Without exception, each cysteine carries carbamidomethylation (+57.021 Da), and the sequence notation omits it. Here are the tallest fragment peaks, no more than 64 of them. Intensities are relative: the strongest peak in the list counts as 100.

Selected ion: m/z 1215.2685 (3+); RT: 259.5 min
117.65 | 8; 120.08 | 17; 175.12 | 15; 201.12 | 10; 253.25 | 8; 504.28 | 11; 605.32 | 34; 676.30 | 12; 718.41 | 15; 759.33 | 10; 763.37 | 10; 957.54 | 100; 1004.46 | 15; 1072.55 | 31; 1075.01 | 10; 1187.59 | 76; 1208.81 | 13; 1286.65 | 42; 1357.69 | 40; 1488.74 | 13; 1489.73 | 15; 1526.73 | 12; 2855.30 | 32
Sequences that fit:
- SVCTDITNLIFNFLASDLMMAVDDPAAITSEIR | fairly confident
Modifications: only the fixed ones; Calculated mass: 3642.7620 Da; Backbone bonds with an ion: 13 of 32; Source protein: E3 UFM1-protein ligase 1 (UFL1, O94874); Taxon: Homo sapiens; Residues whose order the peaks leave open: S1-I6, T7-L9, I10-M19, P25-A26, S30-I32
Labelled peaks: 120.08 = imm. F; 175.12 = y1; 504.28 = y4; 605.32 = y5; 676.30 = b6; 718.41 = y6; 759.33 = b7-H2O; 957.54 = y9; 1004.46 = b9; 1072.55 = y10; 1187.59 = y11; 1286.65 = y12; 1357.69 = y13; 1488.74 = y14; 1489.73 = y14 M+1; 2855.30 = b26

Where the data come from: Biological source: Homo sapiens. The digest was prepared with trypsin. The peptide ions were fragmented by HCD.